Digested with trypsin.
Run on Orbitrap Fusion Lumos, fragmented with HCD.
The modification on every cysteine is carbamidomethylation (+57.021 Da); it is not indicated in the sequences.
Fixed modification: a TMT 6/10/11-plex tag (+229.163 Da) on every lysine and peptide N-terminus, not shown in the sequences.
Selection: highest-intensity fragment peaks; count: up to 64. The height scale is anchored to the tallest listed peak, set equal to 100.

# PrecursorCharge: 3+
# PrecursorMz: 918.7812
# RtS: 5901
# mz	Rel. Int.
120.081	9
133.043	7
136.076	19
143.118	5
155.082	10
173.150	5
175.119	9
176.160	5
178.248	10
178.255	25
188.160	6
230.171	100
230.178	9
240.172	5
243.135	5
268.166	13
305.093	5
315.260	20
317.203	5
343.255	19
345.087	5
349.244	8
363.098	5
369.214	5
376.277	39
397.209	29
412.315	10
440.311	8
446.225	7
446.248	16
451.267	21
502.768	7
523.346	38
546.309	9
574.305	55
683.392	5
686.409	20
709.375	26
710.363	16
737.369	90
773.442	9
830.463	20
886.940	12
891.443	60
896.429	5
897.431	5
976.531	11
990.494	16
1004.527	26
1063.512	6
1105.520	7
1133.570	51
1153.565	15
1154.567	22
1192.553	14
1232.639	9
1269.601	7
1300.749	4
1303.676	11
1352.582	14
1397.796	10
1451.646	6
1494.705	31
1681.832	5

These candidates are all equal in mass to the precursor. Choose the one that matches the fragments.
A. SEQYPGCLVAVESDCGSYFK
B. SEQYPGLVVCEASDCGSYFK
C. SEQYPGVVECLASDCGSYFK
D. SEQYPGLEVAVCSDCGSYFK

The peptide is SEQYPGLEVAVCSDCGSYFK (D). Match counts for b and y ions: 13 for A, 14 for B, 13 for C and 19 for D.

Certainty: 0.99
Peak annotations: 376.277 (y1) | 523.346 (y2) | 686.409 (y3) | 773.442 (y4) | 830.463 (y5) | 990.494 (y6) | 1105.520 (y7) | 1192.553 (y8) | 1352.582 (y9) | 1451.646 (y10) | 317.203 (b1) | 446.248 (b2) | 574.305 (b3) | 737.369 (b4) | 891.443 (b6) | 1004.527 (b7) | 1133.570 (b8) | 1232.639 (b9) | 1303.676 (b10) | 546.309 (a3) | 709.375 (a4) | 976.531 (a7) | 155.082 (int. PG) | 243.135 (int. LE) | 268.166 (int. PGL) | 305.093 (int. CGS) | 345.087 (int. CSD-H2O) | 363.098 (int. CSD) | 397.209 (int. PGLE) | 120.081 (imm F) | 133.043 (imm C(cam)) | 136.076 (imm Y) | 230.171 (intact tag)